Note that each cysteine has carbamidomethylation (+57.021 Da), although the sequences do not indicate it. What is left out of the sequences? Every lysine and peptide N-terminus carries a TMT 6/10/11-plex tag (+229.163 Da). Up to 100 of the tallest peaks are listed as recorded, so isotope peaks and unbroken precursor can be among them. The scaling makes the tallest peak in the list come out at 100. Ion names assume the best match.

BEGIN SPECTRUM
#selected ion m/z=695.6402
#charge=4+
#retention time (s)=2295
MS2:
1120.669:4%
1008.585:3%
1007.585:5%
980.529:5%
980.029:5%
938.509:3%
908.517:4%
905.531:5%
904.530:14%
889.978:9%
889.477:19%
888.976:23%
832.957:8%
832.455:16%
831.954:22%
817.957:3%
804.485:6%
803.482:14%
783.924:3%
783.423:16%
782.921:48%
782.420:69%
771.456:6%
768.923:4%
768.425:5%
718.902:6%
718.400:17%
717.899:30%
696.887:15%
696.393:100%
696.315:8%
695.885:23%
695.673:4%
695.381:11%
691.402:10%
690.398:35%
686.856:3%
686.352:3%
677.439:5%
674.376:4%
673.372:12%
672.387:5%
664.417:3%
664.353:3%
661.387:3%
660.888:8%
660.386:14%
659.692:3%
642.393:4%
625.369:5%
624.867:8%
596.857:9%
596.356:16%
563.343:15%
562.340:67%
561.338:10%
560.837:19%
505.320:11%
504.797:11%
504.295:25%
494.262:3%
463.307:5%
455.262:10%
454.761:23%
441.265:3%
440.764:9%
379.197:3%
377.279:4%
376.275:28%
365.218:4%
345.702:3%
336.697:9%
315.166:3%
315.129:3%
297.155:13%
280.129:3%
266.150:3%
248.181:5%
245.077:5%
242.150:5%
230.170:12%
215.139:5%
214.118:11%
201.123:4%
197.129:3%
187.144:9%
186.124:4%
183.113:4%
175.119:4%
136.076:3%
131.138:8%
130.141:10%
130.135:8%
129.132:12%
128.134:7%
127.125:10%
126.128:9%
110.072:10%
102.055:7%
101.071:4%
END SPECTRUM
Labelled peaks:
101.071,immonium Q
102.055,immonium E
110.072,immonium H
126.128,reporter ion
127.125,reporter ion
128.134,reporter ion
129.132,reporter ion
130.135,reporter ion
130.141,reporter ion
131.138,reporter ion
183.113,internal VT-H2O
186.124,internal VN-CO
187.144,internal TL-CO
197.129,internal TL-H2O
201.123,internal VT
214.118,internal VN
215.139,internal TL
230.170,tag ion
242.150,internal LQ
245.077,internal DE
297.155,internal VTN-H2O
315.129,internal QGE
315.166,internal VTN
336.697,y4-H2O++
345.702,y4++
376.275,y1
377.279,y1 isotope
454.761,b6++
455.262,b6++ isotope
504.295,b7++
504.797,b7++ isotope
505.320,y2
560.837,b8++
561.338,b8++ isotope
562.340,y3
563.343,y3 isotope
596.356,b9++
596.857,b9++ isotope
624.867,b10++
625.369,b10++ isotope
660.386,b11++
660.888,b11++ isotope
661.387,b11++ 2nd isotope
672.387,y4-H2O
690.398,y4
691.402,y4 isotope
717.899,b12++
718.400,b12++ isotope
718.902,b12++ 2nd isotope
771.456,b5
782.420,b13++
782.921,b13++ isotope
783.423,b13++ 2nd isotope
783.924,b13++ 3rd isotope
803.482,y5
804.485,y5 isotope
831.954,b14++
832.455,b14++ isotope
832.957,b14++ 2nd isotope
888.976,b15++
889.477,b15++ isotope
889.978,b15++ 2nd isotope
904.530,y6
905.531,y6 isotope
908.517,b6
938.509,b16++
980.029,b17-H2O++
980.529,b17-H2O++ isotope
1007.585,b7
1008.585,b7 isotope
1120.669,b8
Potential peptides:
  IVTNNHVIAGADEVNVTLQGEK | 99%
PTMs: only the fixed ones
Formula: C115[13C]8H205N31[15N]2O39
Calculated mass: 2778.5282 Da
Precursor mass error: +1.3 ppm
Bond coverage: 17 of 21
Protein match: Probable periplasmic serine endoprotease DegP-like (DQK91_11640, A0A6P1ZI47)
Cleavage: one end was not made by the enzyme
Order not shown by the fragments: I1-N5

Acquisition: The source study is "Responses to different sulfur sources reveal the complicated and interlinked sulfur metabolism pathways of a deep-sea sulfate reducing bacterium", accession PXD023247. Species: Oceanidesulfovibrio marinus. Experimental condition: run type: fraction series; strain: CS1; material: cells. Peptides were generated by digestion with trypsin. Spectra were acquired by HCD fragmentation; the instrument was Q Exactive Plus.